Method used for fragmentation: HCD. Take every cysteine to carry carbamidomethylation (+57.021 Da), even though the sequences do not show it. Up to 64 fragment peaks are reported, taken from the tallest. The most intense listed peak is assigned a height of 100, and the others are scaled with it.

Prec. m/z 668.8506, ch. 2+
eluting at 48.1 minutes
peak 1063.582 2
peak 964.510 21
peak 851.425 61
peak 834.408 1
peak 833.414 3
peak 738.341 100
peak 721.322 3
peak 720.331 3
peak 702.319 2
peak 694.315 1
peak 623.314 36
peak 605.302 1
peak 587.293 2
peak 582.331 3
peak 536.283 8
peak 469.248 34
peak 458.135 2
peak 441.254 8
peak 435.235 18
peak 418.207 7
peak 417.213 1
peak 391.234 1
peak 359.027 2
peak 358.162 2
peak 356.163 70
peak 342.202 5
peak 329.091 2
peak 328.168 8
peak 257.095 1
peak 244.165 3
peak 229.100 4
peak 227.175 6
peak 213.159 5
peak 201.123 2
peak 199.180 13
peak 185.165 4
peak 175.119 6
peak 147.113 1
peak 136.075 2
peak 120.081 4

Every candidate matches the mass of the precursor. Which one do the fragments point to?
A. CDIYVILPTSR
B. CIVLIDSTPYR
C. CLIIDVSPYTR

Answer: B
Ion matches (b and y): 1 for A, 8 for B and 4 for C.

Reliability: secure
Fragment ions:
136.075 → imm(Y)
175.119 → y1
185.165 → IV-28 internal
199.180 → LI-28 internal
213.159 → IV internal
227.175 → LI internal
342.202 → LID internal
417.213 → y7-18^2
418.207 → y3-17
435.235 → y3
536.283 → y4
605.302 → y5-18
623.314 → y5
720.331 → y6-18
721.322 → y6-17
738.341 → y6
833.414 → y7-18
851.425 → y7
964.510 → y8
1063.582 → y9